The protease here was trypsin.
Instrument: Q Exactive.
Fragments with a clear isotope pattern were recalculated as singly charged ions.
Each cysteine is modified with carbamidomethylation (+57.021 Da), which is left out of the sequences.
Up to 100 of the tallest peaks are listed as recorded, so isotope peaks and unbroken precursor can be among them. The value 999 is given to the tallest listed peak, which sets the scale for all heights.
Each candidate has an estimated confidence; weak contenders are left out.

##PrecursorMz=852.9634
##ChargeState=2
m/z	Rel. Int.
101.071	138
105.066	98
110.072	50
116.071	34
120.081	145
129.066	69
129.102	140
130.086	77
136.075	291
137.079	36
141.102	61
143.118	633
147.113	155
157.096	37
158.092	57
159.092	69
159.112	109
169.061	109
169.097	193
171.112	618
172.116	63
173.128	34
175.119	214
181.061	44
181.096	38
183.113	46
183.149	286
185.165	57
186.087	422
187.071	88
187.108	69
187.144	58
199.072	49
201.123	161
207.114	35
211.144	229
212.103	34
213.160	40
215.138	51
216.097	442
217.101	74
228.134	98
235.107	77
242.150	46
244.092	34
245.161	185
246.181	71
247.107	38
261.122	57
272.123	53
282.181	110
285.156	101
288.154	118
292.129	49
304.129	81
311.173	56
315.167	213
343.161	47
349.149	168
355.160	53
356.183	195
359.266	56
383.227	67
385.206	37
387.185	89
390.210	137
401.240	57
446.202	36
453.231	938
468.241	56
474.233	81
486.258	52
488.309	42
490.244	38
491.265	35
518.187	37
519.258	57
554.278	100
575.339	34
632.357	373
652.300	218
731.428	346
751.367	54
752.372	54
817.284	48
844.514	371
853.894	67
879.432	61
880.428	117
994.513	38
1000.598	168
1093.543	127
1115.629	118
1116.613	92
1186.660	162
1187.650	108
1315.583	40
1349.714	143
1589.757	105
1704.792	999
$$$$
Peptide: AVGQYADGVIVGSELVK, very high, 99%
Theoretical neutral mass: 1703.9094 Da; Mass error: +1.7 ppm; Share of listed intensity explained: 36%; Bonds covered: 14 of 16; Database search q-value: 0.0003
Peak annotations:
147.113 y1
246.181 y2
359.266 y3
488.309 y4
575.339 y5
632.357 y6
731.428 y7
844.514 y8
1000.598 y10
1115.629 y11
1186.660 y12
1349.714 y13
171.112 b2
228.134 b3
519.258 b5
129.102 y1-H2O
130.086 y1-NH3
143.118 a2
244.092 int(ADG)
272.123 int(DGV)
285.156 int(VGQ)
343.161 int(ADGV)
349.149 int(GQY)
385.206 int(DGVI)
387.185 int(GSEL)
101.071 Imm-Q
136.075 Imm-Y
137.079 Imm-Y M+1
172.116 b2 M+1